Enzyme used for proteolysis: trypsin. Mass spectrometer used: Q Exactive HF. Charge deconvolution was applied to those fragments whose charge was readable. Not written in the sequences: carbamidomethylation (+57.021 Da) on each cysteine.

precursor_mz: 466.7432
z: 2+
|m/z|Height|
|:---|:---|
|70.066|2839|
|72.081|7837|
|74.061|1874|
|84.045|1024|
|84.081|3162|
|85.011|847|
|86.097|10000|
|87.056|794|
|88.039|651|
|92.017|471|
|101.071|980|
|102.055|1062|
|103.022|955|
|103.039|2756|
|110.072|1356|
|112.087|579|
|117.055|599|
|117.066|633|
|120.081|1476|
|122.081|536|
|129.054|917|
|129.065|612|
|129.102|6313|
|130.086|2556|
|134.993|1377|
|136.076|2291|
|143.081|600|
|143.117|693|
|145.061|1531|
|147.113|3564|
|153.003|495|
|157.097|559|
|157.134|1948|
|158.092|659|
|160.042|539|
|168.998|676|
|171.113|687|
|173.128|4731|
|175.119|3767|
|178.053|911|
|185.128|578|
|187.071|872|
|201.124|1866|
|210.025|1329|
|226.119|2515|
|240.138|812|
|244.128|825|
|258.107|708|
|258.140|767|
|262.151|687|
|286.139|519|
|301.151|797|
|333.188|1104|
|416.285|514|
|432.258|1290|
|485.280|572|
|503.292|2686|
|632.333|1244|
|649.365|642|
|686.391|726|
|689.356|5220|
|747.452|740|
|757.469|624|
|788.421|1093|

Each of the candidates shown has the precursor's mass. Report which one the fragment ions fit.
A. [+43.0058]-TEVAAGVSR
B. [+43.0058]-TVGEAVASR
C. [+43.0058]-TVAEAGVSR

B - [+43.0058]-TVGEAVASR. Totals of matched b and y ions: 4 for A, 11 for B and 6 for C.

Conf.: 90%
Annotated peaks: 72.081 is immonium V; 74.061 is immonium T; 84.045 is immonium E-H2O; 102.055 is immonium E; 112.087 is immonium R-NH3; 117.066 is a1; 145.061 is b1; 158.092 is y1-NH3; 175.119 is y1; 226.119 is b2-H2O; 244.128 is b2; 258.107 is internal GEA; 262.151 is y2; 286.139 is internal VGE; 301.151 is b3; 333.188 is y3; 432.258 is y4; 485.280 is y5-H2O; 503.292 is y5; 632.333 is y6; 689.356 is y7; 788.421 is y8